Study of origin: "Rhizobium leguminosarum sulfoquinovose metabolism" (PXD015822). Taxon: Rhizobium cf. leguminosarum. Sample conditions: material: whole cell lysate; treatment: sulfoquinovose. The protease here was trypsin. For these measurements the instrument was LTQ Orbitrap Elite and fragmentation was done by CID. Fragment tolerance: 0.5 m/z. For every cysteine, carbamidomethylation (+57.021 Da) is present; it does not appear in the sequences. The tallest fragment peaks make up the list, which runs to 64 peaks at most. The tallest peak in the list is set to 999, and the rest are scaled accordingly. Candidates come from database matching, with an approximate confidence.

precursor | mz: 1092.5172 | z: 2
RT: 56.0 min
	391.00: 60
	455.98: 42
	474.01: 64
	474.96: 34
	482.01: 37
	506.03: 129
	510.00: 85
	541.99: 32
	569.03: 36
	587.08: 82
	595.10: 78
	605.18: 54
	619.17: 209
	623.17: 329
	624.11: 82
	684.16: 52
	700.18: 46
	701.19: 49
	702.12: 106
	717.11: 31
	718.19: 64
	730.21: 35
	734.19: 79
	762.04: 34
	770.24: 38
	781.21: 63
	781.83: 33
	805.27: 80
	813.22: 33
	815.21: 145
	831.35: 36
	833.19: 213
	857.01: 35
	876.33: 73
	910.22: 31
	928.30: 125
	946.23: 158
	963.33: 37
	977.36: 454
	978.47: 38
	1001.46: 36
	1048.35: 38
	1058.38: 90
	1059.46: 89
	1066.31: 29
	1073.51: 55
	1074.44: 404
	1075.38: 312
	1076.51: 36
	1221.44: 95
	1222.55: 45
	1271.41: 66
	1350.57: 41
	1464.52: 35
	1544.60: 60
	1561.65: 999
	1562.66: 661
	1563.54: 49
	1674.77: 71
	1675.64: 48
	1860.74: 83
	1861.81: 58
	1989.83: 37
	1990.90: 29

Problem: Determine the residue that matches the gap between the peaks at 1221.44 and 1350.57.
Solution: That is a gap of 129.13, so it matches glutamate (E) (residue mass 129.04).

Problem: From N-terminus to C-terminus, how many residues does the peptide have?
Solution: Residue count: 19.

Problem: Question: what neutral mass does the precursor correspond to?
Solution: 2183.020 Da; that is (m/z − 1.00728) times 2.

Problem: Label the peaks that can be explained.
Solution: [(474.01, "y4"), (587.08, "y5 +L"), (701.19, "y6 +N"), (1001.46, "y9 +GNE"), (1058.38, "y10 +G"), (1221.44, "y11 +Y"), (1350.57, "y12 +E"), (1464.52, "y13 +N"), (1561.65, "y14 +P"), (781.21, "y14++"), (1674.77, "y15 +I"), (1860.74, "y16 +W"), (1989.83, "y17 +E"), (510.00, "b4"), (623.17, "b5 +I"), (963.33, "b8 +PNE"), (684.16, "y6-NH3"), (813.22, "y7-NH3"), (1544.60, "y14-NH3"), (605.18, "b5-H2O"), (702.12, "b6-H2O"), (946.23, "b8-NH3"), (482.01, "a4"), (595.10, "a5"), (624.11, "b5 13C"), (1222.55, "y11 13C"), (1562.66, "y14 13C"), (1675.64, "y15 13C"), (1861.81, "y16 13C"), (1990.90, "y17 13C")]

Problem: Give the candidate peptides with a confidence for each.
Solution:
#1 HGEWIPNEYGGNENLEAVR (fairly high)

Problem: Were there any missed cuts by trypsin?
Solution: It has none.

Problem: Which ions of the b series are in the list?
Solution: b4, b5 and b8.